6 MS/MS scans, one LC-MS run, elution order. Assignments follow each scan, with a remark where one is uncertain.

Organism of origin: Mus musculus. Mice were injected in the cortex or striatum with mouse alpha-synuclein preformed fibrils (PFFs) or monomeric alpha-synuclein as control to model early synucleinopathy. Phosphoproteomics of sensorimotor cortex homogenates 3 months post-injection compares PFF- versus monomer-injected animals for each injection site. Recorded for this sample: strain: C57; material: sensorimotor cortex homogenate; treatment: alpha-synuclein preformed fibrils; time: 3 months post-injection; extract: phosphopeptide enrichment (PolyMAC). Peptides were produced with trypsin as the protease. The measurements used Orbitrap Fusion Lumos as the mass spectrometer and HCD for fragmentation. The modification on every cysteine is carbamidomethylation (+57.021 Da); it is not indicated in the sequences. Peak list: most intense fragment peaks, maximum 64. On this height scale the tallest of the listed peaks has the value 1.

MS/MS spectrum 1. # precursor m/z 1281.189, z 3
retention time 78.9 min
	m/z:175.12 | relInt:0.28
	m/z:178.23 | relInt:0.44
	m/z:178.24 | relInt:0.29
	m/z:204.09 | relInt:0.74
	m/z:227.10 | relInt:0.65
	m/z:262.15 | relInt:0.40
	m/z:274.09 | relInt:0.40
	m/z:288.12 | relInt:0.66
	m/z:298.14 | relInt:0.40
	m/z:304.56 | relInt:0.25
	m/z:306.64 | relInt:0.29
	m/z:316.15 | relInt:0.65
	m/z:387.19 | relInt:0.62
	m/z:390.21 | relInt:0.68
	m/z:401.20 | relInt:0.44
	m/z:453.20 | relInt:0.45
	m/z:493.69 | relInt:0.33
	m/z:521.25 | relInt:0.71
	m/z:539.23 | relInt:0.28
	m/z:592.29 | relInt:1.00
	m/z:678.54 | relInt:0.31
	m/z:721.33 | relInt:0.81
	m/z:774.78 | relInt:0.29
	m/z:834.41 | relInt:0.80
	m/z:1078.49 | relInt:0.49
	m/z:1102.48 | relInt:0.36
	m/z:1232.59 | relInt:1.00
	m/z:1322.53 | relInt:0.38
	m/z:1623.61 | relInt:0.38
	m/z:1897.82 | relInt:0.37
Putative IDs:
  VTDALPEPEPAGAMAAS(+79.97)EEGEEEEDEEDLEAMQSR (good, 90%)
Fragment ions:
	m/z:175.12 | relInt:0.28 | ion:y1
	m/z:178.23 | relInt:0.44 | ion:?
	m/z:178.24 | relInt:0.29 | ion:?
	m/z:204.09 | relInt:0.74 | ion:?
	m/z:227.10 | relInt:0.65 | ion:int PE
	m/z:262.15 | relInt:0.40 | ion:y2
	m/z:274.09 | relInt:0.40 | ion:?
	m/z:288.12 | relInt:0.66 | ion:int TDA
	m/z:298.14 | relInt:0.40 | ion:b3-H2O
	m/z:304.56 | relInt:0.25 | ion:?
	m/z:306.64 | relInt:0.29 | ion:?
	m/z:316.15 | relInt:0.65 | ion:b3
	m/z:387.19 | relInt:0.62 | ion:b4
	m/z:390.21 | relInt:0.68 | ion:y3
	m/z:401.20 | relInt:0.44 | ion:int TDAL
	m/z:453.20 | relInt:0.45 | ion:int PEPE
	m/z:493.69 | relInt:0.33 | ion:?
	m/z:521.25 | relInt:0.71 | ion:y4
	m/z:539.23 | relInt:0.28 | ion:?
	m/z:592.29 | relInt:1.00 | ion:y5
	m/z:678.54 | relInt:0.31 | ion:?
	m/z:721.33 | relInt:0.81 | ion:y6
	m/z:774.78 | relInt:0.29 | ion:?
	m/z:834.41 | relInt:0.80 | ion:y7
	m/z:1078.49 | relInt:0.49 | ion:y9
	m/z:1102.48 | relInt:0.36 | ion:?
	m/z:1232.59 | relInt:1.00 | ion:?
	m/z:1322.53 | relInt:0.38 | ion:?
	m/z:1623.61 | relInt:0.38 | ion:?
	m/z:1897.82 | relInt:0.37 | ion:?

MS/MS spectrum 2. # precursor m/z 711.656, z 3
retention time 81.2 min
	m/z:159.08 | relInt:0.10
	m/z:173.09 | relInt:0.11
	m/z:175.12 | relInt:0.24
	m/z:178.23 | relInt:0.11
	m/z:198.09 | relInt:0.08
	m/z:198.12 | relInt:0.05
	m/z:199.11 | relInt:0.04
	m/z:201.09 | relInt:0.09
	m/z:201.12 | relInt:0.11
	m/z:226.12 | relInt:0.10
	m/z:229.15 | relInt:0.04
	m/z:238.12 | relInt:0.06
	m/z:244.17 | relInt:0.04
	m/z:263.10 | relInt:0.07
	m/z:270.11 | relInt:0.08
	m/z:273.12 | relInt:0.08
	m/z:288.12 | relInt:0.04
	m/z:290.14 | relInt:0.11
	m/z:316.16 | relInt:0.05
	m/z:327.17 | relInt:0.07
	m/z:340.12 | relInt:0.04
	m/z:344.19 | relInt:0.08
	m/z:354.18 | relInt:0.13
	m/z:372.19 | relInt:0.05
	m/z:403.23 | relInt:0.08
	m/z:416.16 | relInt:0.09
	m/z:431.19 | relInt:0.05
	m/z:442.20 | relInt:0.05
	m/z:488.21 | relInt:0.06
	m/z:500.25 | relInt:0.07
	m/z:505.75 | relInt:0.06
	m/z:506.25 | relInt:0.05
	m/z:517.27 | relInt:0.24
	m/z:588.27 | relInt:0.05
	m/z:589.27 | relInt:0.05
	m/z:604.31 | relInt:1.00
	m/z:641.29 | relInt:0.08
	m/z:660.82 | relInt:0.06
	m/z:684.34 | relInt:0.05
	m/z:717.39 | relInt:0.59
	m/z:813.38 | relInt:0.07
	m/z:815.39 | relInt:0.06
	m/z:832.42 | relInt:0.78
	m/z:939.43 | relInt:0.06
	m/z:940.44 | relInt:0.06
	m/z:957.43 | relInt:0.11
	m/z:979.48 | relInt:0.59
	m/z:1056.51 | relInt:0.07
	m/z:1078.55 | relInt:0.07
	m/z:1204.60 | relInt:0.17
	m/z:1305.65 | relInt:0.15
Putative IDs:
  GTGGVDTAATGS(+79.97)VFDISNLDR (good, 85%)
  GTGGVDTAAT(+79.97)GSVFDISNLDR (speculative, 15%)
Fragment ions (top candidate):
	m/z:159.08 | relInt:0.10 | ion:b2
	m/z:173.09 | relInt:0.11 | ion:int TA
	m/z:175.12 | relInt:0.24 | ion:y1
	m/z:178.23 | relInt:0.11 | ion:?
	m/z:198.09 | relInt:0.08 | ion:b3-H2O
	m/z:198.12 | relInt:0.05 | ion:?
	m/z:199.11 | relInt:0.04 | ion:?
	m/z:201.09 | relInt:0.09 | ion:?
	m/z:201.12 | relInt:0.11 | ion:int IS
	m/z:226.12 | relInt:0.10 | ion:?
	m/z:229.15 | relInt:0.04 | ion:?
	m/z:238.12 | relInt:0.06 | ion:?
	m/z:244.17 | relInt:0.04 | ion:?
	m/z:263.10 | relInt:0.07 | ion:int FD
	m/z:270.11 | relInt:0.08 | ion:int DTA-H2O
	m/z:273.12 | relInt:0.08 | ion:b4
	m/z:288.12 | relInt:0.04 | ion:int DTA
	m/z:290.14 | relInt:0.11 | ion:y2
	m/z:316.16 | relInt:0.05 | ion:?
	m/z:327.17 | relInt:0.07 | ion:?
	m/z:340.12 | relInt:0.04 | ion:?
	m/z:344.19 | relInt:0.08 | ion:a5
	m/z:354.18 | relInt:0.13 | ion:b5-H2O
	m/z:372.19 | relInt:0.05 | ion:b5
	m/z:403.23 | relInt:0.08 | ion:y3
	m/z:416.16 | relInt:0.09 | ion:?
	m/z:431.19 | relInt:0.05 | ion:?
	m/z:442.20 | relInt:0.05 | ion:?
	m/z:488.21 | relInt:0.06 | ion:?
	m/z:500.25 | relInt:0.07 | ion:y4-NH3
	m/z:505.75 | relInt:0.06 | ion:?
	m/z:506.25 | relInt:0.05 | ion:?
	m/z:517.27 | relInt:0.24 | ion:y4
	m/z:588.27 | relInt:0.05 | ion:?
	m/z:589.27 | relInt:0.05 | ion:?
	m/z:604.31 | relInt:1.00 | ion:y5
	m/z:641.29 | relInt:0.08 | ion:b8-H2O
	m/z:660.82 | relInt:0.06 | ion:?
	m/z:684.34 | relInt:0.05 | ion:?
	m/z:717.39 | relInt:0.59 | ion:y6
	m/z:813.38 | relInt:0.07 | ion:b10-H2O
	m/z:815.39 | relInt:0.06 | ion:y7-NH3
	m/z:832.42 | relInt:0.78 | ion:y7
	m/z:939.43 | relInt:0.06 | ion:?
	m/z:940.44 | relInt:0.06 | ion:?
	m/z:957.43 | relInt:0.11 | ion:b12-H3PO4
	m/z:979.48 | relInt:0.59 | ion:y8
	m/z:1056.51 | relInt:0.07 | ion:b13-H3PO4
	m/z:1078.55 | relInt:0.07 | ion:y9
	m/z:1204.60 | relInt:0.17 | ion:y11-H3PO4
	m/z:1305.65 | relInt:0.15 | ion:y12-H3PO4

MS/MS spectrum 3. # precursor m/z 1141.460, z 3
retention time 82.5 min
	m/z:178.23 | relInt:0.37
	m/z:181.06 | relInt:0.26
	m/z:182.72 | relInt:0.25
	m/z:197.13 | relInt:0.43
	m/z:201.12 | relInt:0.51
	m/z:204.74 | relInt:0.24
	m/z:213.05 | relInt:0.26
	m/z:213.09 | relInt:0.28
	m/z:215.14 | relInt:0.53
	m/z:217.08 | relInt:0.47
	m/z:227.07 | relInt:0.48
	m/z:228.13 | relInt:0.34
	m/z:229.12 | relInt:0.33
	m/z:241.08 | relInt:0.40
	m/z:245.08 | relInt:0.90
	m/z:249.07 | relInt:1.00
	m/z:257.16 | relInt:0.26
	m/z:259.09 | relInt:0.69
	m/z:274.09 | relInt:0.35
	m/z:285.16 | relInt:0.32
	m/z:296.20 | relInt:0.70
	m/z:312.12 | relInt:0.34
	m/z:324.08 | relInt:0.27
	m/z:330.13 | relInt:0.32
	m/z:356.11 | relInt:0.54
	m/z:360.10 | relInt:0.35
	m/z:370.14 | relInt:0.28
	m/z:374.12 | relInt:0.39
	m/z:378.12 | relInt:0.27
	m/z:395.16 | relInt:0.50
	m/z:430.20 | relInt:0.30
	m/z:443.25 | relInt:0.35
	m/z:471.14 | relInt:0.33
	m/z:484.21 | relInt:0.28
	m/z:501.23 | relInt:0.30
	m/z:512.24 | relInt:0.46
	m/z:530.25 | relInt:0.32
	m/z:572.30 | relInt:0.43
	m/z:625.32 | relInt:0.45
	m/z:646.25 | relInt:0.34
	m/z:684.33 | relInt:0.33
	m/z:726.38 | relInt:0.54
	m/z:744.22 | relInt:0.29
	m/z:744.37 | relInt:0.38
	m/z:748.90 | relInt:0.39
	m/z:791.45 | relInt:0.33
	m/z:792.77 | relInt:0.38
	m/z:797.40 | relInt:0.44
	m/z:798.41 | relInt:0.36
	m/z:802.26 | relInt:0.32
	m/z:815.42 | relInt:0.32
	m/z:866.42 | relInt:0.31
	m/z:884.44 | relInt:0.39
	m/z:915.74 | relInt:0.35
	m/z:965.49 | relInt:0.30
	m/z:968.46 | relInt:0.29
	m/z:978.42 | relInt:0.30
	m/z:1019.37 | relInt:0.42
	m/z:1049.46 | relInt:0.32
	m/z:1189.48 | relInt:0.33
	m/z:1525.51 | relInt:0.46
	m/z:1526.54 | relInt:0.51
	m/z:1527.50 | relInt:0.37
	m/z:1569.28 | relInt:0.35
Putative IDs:
  LTVEEATASVSEGGGLQGISMKDS(+79.97)DEEDEEDD (tentative, 50%)
  LTVEEATASVSEGGGLQGIS(+79.97)MKDSDEEDEEDD (speculative, 35%)
Fragment ions (top candidate):
	m/z:178.23 | relInt:0.37 | ion:?
	m/z:181.06 | relInt:0.26 | ion:?
	m/z:182.72 | relInt:0.25 | ion:?
	m/z:197.13 | relInt:0.43 | ion:b2-H2O
	m/z:201.12 | relInt:0.51 | ion:?
	m/z:204.74 | relInt:0.24 | ion:?
	m/z:213.05 | relInt:0.26 | ion:?
	m/z:213.09 | relInt:0.28 | ion:?
	m/z:215.14 | relInt:0.53 | ion:b2
	m/z:217.08 | relInt:0.47 | ion:?
	m/z:227.07 | relInt:0.48 | ion:?
	m/z:228.13 | relInt:0.34 | ion:int GGL
	m/z:229.12 | relInt:0.33 | ion:?
	m/z:241.08 | relInt:0.40 | ion:?
	m/z:245.08 | relInt:0.90 | ion:?
	m/z:249.07 | relInt:1.00 | ion:y2
	m/z:257.16 | relInt:0.26 | ion:?
	m/z:259.09 | relInt:0.69 | ion:?
	m/z:274.09 | relInt:0.35 | ion:?
	m/z:285.16 | relInt:0.32 | ion:int GGGL
	m/z:296.20 | relInt:0.70 | ion:b3-H2O
	m/z:312.12 | relInt:0.34 | ion:?
	m/z:324.08 | relInt:0.27 | ion:?
	m/z:330.13 | relInt:0.32 | ion:?
	m/z:356.11 | relInt:0.54 | ion:int DEE-H2O
	m/z:360.10 | relInt:0.35 | ion:y3-H2O
	m/z:370.14 | relInt:0.28 | ion:?
	m/z:374.12 | relInt:0.39 | ion:int DEE
	m/z:378.12 | relInt:0.27 | ion:y3
	m/z:395.16 | relInt:0.50 | ion:?
	m/z:430.20 | relInt:0.30 | ion:?
	m/z:443.25 | relInt:0.35 | ion:b4
	m/z:471.14 | relInt:0.33 | ion:?
	m/z:484.21 | relInt:0.28 | ion:?
	m/z:501.23 | relInt:0.30 | ion:?
	m/z:512.24 | relInt:0.46 | ion:?
	m/z:530.25 | relInt:0.32 | ion:?
	m/z:572.30 | relInt:0.43 | ion:b5
	m/z:625.32 | relInt:0.45 | ion:b6-H2O
	m/z:646.25 | relInt:0.34 | ion:?
	m/z:684.33 | relInt:0.33 | ion:?
	m/z:726.38 | relInt:0.54 | ion:b7-H2O
	m/z:744.22 | relInt:0.29 | ion:?
	m/z:744.37 | relInt:0.38 | ion:b7
	m/z:748.90 | relInt:0.39 | ion:?
	m/z:791.45 | relInt:0.33 | ion:?
	m/z:792.77 | relInt:0.38 | ion:?
	m/z:797.40 | relInt:0.44 | ion:b8-H2O
	m/z:798.41 | relInt:0.36 | ion:?
	m/z:802.26 | relInt:0.32 | ion:?
	m/z:815.42 | relInt:0.32 | ion:b8
	m/z:866.42 | relInt:0.31 | ion:?
	m/z:884.44 | relInt:0.39 | ion:b9-H2O
	m/z:915.74 | relInt:0.35 | ion:?
	m/z:965.49 | relInt:0.30 | ion:?
	m/z:968.46 | relInt:0.29 | ion:?
	m/z:978.42 | relInt:0.30 | ion:?
	m/z:1019.37 | relInt:0.42 | ion:?
	m/z:1049.46 | relInt:0.32 | ion:?
	m/z:1189.48 | relInt:0.33 | ion:?
	m/z:1525.51 | relInt:0.46 | ion:y13-H3PO4
	m/z:1526.54 | relInt:0.51 | ion:?
	m/z:1527.50 | relInt:0.37 | ion:?
	m/z:1569.28 | relInt:0.35 | ion:?

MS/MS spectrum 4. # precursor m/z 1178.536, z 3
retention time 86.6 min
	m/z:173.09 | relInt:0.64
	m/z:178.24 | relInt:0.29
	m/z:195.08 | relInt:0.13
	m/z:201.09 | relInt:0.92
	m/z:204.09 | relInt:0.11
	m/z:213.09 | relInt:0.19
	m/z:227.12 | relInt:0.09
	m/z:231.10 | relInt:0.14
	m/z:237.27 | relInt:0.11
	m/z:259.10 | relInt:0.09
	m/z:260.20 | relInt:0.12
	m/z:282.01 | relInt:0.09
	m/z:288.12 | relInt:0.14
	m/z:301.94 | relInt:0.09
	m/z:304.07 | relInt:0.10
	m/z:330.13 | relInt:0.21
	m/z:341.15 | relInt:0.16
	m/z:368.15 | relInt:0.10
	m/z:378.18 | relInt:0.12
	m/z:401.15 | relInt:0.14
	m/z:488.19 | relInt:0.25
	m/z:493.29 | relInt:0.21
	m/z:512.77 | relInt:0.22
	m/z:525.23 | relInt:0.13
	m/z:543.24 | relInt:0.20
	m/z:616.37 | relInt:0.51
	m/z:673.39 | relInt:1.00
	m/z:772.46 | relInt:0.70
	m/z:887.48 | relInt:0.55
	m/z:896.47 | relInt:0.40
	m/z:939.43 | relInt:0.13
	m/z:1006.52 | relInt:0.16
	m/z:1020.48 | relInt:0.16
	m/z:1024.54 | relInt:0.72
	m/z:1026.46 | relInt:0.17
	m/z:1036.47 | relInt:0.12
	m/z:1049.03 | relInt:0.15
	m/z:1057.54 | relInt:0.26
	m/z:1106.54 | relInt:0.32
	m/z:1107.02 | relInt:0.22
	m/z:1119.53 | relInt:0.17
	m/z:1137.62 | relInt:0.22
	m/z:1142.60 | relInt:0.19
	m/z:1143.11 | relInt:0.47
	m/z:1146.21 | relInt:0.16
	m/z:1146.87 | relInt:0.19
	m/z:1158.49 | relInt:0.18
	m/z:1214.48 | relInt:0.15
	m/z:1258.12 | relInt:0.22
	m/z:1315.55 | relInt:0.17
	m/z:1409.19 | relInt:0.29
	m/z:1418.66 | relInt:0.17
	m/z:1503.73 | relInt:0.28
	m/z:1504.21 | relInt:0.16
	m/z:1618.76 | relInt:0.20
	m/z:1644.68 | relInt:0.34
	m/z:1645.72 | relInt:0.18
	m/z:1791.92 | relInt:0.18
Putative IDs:
  AEETGMSSEDDGLPRS(+79.97)PPEMSLLHDVGPGTTIK (good, 85%)
Fragment ions:
	m/z:173.09 | relInt:0.64 | ion:a2
	m/z:178.24 | relInt:0.29 | ion:?
	m/z:195.08 | relInt:0.13 | ion:?
	m/z:201.09 | relInt:0.92 | ion:b2
	m/z:204.09 | relInt:0.11 | ion:?
	m/z:213.09 | relInt:0.19 | ion:int ET-H2O
	m/z:227.12 | relInt:0.09 | ion:?
	m/z:231.10 | relInt:0.14 | ion:int ET
	m/z:237.27 | relInt:0.11 | ion:?
	m/z:259.10 | relInt:0.09 | ion:?
	m/z:260.20 | relInt:0.12 | ion:y2
	m/z:282.01 | relInt:0.09 | ion:?
	m/z:288.12 | relInt:0.14 | ion:int ETG
	m/z:301.94 | relInt:0.09 | ion:?
	m/z:304.07 | relInt:0.10 | ion:?
	m/z:330.13 | relInt:0.21 | ion:b3
	m/z:341.15 | relInt:0.16 | ion:?
	m/z:368.15 | relInt:0.10 | ion:?
	m/z:378.18 | relInt:0.12 | ion:?
	m/z:401.15 | relInt:0.14 | ion:?
	m/z:488.19 | relInt:0.25 | ion:b5
	m/z:493.29 | relInt:0.21 | ion:?
	m/z:512.77 | relInt:0.22 | ion:y10++
	m/z:525.23 | relInt:0.13 | ion:?
	m/z:543.24 | relInt:0.20 | ion:?
	m/z:616.37 | relInt:0.51 | ion:y6
	m/z:673.39 | relInt:1.00 | ion:y7
	m/z:772.46 | relInt:0.70 | ion:y8
	m/z:887.48 | relInt:0.55 | ion:y9
	m/z:896.47 | relInt:0.40 | ion:y17++
	m/z:939.43 | relInt:0.13 | ion:?
	m/z:1006.52 | relInt:0.16 | ion:?
	m/z:1020.48 | relInt:0.16 | ion:?
	m/z:1024.54 | relInt:0.72 | ion:y10
	m/z:1026.46 | relInt:0.17 | ion:?
	m/z:1036.47 | relInt:0.12 | ion:?
	m/z:1049.03 | relInt:0.15 | ion:?
	m/z:1057.54 | relInt:0.26 | ion:y20-H3PO4++
	m/z:1106.54 | relInt:0.32 | ion:y20++
	m/z:1107.02 | relInt:0.22 | ion:?
	m/z:1119.53 | relInt:0.17 | ion:?
	m/z:1137.62 | relInt:0.22 | ion:y11
	m/z:1142.60 | relInt:0.19 | ion:y22-H3PO4++
	m/z:1143.11 | relInt:0.47 | ion:y22-H3PO4++ iso1
	m/z:1146.21 | relInt:0.16 | ion:?
	m/z:1146.87 | relInt:0.19 | ion:?
	m/z:1158.49 | relInt:0.18 | ion:?
	m/z:1214.48 | relInt:0.15 | ion:?
	m/z:1258.12 | relInt:0.22 | ion:?
	m/z:1315.55 | relInt:0.17 | ion:b24-NH3++
	m/z:1409.19 | relInt:0.29 | ion:y27-H3PO4++
	m/z:1418.66 | relInt:0.17 | ion:?
	m/z:1503.73 | relInt:0.28 | ion:?
	m/z:1504.21 | relInt:0.16 | ion:?
	m/z:1618.76 | relInt:0.20 | ion:?
	m/z:1644.68 | relInt:0.34 | ion:b16-H3PO4
	m/z:1645.72 | relInt:0.18 | ion:?
	m/z:1791.92 | relInt:0.18 | ion:y17

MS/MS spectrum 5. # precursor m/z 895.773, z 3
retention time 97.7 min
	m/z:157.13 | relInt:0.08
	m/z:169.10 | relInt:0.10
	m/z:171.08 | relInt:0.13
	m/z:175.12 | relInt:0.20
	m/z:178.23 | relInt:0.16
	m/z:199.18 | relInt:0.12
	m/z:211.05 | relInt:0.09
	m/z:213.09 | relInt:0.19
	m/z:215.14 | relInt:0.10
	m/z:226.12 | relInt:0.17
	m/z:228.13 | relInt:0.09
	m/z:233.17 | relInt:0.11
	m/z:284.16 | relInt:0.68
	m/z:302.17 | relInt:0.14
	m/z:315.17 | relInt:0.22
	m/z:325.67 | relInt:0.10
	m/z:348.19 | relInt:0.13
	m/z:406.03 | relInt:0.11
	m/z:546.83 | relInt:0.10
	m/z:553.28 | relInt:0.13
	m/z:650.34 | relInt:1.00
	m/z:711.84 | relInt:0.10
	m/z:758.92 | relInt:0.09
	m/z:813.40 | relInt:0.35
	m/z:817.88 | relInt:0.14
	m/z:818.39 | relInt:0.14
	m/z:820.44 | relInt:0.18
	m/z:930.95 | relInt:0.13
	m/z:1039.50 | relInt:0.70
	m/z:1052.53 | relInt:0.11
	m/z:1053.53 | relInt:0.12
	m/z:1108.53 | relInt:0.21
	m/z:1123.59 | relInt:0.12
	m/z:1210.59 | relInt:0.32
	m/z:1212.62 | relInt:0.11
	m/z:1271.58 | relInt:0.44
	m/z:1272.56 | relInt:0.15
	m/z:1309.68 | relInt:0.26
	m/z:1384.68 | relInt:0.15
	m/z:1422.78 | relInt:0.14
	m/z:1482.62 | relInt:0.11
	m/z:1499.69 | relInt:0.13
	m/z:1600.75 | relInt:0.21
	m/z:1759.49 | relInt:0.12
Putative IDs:
  LATPTY(+79.97)GDLNHLVSATMSGVTTSLR (tentative, 50%)
  LAT(+79.97)PTYGDLNHLVSATMSGVTTSLR (speculative, 25%)
  LATPT(+79.97)YGDLNHLVSATMSGVTTSLR (speculative, 10%)
Fragment ions (top candidate):
	m/z:157.13 | relInt:0.08 | ion:a2
	m/z:169.10 | relInt:0.10 | ion:?
	m/z:171.08 | relInt:0.13 | ion:?
	m/z:175.12 | relInt:0.20 | ion:y1
	m/z:178.23 | relInt:0.16 | ion:?
	m/z:199.18 | relInt:0.12 | ion:?
	m/z:211.05 | relInt:0.09 | ion:?
	m/z:213.09 | relInt:0.19 | ion:?
	m/z:215.14 | relInt:0.10 | ion:?
	m/z:226.12 | relInt:0.17 | ion:?
	m/z:228.13 | relInt:0.09 | ion:?
	m/z:233.17 | relInt:0.11 | ion:?
	m/z:284.16 | relInt:0.68 | ion:?
	m/z:302.17 | relInt:0.14 | ion:?
	m/z:315.17 | relInt:0.22 | ion:?
	m/z:325.67 | relInt:0.10 | ion:?
	m/z:348.19 | relInt:0.13 | ion:?
	m/z:406.03 | relInt:0.11 | ion:?
	m/z:546.83 | relInt:0.10 | ion:?
	m/z:553.28 | relInt:0.13 | ion:y11-H2O++
	m/z:650.34 | relInt:1.00 | ion:?
	m/z:711.84 | relInt:0.10 | ion:?
	m/z:758.92 | relInt:0.09 | ion:?
	m/z:813.40 | relInt:0.35 | ion:?
	m/z:817.88 | relInt:0.14 | ion:?
	m/z:818.39 | relInt:0.14 | ion:?
	m/z:820.44 | relInt:0.18 | ion:y8
	m/z:930.95 | relInt:0.13 | ion:?
	m/z:1039.50 | relInt:0.70 | ion:?
	m/z:1052.53 | relInt:0.11 | ion:y10
	m/z:1053.53 | relInt:0.12 | ion:y10 iso1
	m/z:1108.53 | relInt:0.21 | ion:?
	m/z:1123.59 | relInt:0.12 | ion:y11
	m/z:1210.59 | relInt:0.32 | ion:y12
	m/z:1212.62 | relInt:0.11 | ion:?
	m/z:1271.58 | relInt:0.44 | ion:?
	m/z:1272.56 | relInt:0.15 | ion:?
	m/z:1309.68 | relInt:0.26 | ion:y13
	m/z:1384.68 | relInt:0.15 | ion:?
	m/z:1422.78 | relInt:0.14 | ion:y14
	m/z:1482.62 | relInt:0.11 | ion:?
	m/z:1499.69 | relInt:0.13 | ion:?
	m/z:1600.75 | relInt:0.21 | ion:?
	m/z:1759.49 | relInt:0.12 | ion:?

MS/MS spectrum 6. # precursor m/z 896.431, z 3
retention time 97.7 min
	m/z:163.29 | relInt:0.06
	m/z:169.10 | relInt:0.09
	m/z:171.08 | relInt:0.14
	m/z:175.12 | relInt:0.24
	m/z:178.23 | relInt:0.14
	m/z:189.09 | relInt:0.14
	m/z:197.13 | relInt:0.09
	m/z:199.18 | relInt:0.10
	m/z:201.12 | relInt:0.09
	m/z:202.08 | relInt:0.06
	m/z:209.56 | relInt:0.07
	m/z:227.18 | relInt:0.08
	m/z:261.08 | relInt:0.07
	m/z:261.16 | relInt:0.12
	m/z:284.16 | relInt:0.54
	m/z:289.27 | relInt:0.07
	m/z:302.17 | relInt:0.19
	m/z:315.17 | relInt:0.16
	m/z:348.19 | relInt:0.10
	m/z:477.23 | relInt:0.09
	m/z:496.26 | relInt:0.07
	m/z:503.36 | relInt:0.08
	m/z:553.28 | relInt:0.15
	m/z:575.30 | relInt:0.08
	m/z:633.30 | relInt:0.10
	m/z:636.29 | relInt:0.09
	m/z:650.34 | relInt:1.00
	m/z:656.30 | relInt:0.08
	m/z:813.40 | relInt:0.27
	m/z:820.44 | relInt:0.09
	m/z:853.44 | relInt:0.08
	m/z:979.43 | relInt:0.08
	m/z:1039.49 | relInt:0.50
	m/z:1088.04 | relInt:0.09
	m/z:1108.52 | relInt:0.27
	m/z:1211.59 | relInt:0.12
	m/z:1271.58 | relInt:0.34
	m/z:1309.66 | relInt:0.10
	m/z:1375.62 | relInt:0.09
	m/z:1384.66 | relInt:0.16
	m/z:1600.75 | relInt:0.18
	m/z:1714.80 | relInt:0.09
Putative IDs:
  STLINSLFLTDLYS(+79.97)PEYPGPSHR (firm, 99%)
Fragment ions:
	m/z:163.29 | relInt:0.06 | ion:?
	m/z:169.10 | relInt:0.09 | ion:?
	m/z:171.08 | relInt:0.14 | ion:b2-H2O
	m/z:175.12 | relInt:0.24 | ion:y1
	m/z:178.23 | relInt:0.14 | ion:?
	m/z:189.09 | relInt:0.14 | ion:b2
	m/z:197.13 | relInt:0.09 | ion:?
	m/z:199.18 | relInt:0.10 | ion:int LI-CO
	m/z:201.12 | relInt:0.09 | ion:int SL
	m/z:202.08 | relInt:0.06 | ion:int NS
	m/z:209.56 | relInt:0.07 | ion:?
	m/z:227.18 | relInt:0.08 | ion:int LI
	m/z:261.08 | relInt:0.07 | ion:?
	m/z:261.16 | relInt:0.12 | ion:int LF
	m/z:284.16 | relInt:0.54 | ion:b3-H2O
	m/z:289.27 | relInt:0.07 | ion:?
	m/z:302.17 | relInt:0.19 | ion:b3
	m/z:315.17 | relInt:0.16 | ion:int INS
	m/z:348.19 | relInt:0.10 | ion:int SLF
	m/z:477.23 | relInt:0.09 | ion:int FLTD
	m/z:496.26 | relInt:0.07 | ion:?
	m/z:503.36 | relInt:0.08 | ion:?
	m/z:553.28 | relInt:0.15 | ion:y5
	m/z:575.30 | relInt:0.08 | ion:?
	m/z:633.30 | relInt:0.10 | ion:y6-NH3
	m/z:636.29 | relInt:0.09 | ion:y11-H3PO4++
	m/z:650.34 | relInt:1.00 | ion:y6
	m/z:656.30 | relInt:0.08 | ion:?
	m/z:813.40 | relInt:0.27 | ion:y7
	m/z:820.44 | relInt:0.09 | ion:?
	m/z:853.44 | relInt:0.08 | ion:?
	m/z:979.43 | relInt:0.08 | ion:?
	m/z:1039.49 | relInt:0.50 | ion:y9
	m/z:1088.04 | relInt:0.09 | ion:?
	m/z:1108.52 | relInt:0.27 | ion:y10-H3PO4
	m/z:1211.59 | relInt:0.12 | ion:?
	m/z:1271.58 | relInt:0.34 | ion:y11-H3PO4
	m/z:1309.66 | relInt:0.10 | ion:?
	m/z:1375.62 | relInt:0.09 | ion:?
	m/z:1384.66 | relInt:0.16 | ion:y12-H3PO4
	m/z:1600.75 | relInt:0.18 | ion:y14-H3PO4
	m/z:1714.80 | relInt:0.09 | ion:?